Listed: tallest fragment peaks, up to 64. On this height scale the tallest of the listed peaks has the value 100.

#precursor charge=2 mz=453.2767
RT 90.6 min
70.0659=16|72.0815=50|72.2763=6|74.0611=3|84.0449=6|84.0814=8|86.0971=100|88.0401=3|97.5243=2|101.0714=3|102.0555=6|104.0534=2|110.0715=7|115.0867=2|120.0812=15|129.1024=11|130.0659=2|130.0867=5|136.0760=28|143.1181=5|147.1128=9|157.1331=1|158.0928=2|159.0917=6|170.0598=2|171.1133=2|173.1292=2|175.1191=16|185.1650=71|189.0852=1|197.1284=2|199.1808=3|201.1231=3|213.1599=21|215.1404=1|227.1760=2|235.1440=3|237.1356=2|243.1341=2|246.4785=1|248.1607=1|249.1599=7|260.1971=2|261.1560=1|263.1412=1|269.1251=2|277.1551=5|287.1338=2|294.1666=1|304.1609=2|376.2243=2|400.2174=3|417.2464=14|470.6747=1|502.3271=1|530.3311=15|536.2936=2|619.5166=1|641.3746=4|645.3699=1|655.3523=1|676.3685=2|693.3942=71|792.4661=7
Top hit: LVYLLER (99%)
Mods: none
Chemical formula: C43H72N10O11
Theoretical neutral mass: 904.5382 Da
Bonds covered: 6 of 6
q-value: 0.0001
Order not shown by the fragments: none
Annotated peaks: {"y1": 175.1191, "y2": 304.1609, "y3": 417.2464, "y4": 530.3311, "y5": 693.3942, "y6": 792.4661, "b2": 213.1599, "b3": 376.2243, "y1-NH3": 158.0928, "y2-NH3": 287.1338, "y3-NH3": 400.2174, "y5-NH3": 676.3685, "a2": 185.1650, "internal LL-CO": 199.1808, "internal LE-CO": 215.1404, "internal LL": 227.1760, "internal VY-CO": 235.1440, "internal LE": 243.1341, "internal YL-CO": 249.1599, "internal VY": 263.1412, "internal YL": 277.1551, "imm. V": 72.0815, "imm. E-H2O": 84.0449, "imm. L/I": 86.0971, "imm. E": 102.0555, "imm. Y": 136.0760}

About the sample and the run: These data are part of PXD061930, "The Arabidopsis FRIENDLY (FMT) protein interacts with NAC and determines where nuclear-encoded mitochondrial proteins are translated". The analysed material came from Arabidopsis thaliana. Conditions of this sample: material: seedlings; time: 8 days growth, 6 h biotin labelling; medium: liquid medium; extract: streptavidin-purified biotinylated proteins, on-bead trypsin digest. Cleaved with trypsin. These spectra were measured on Q Exactive Plus.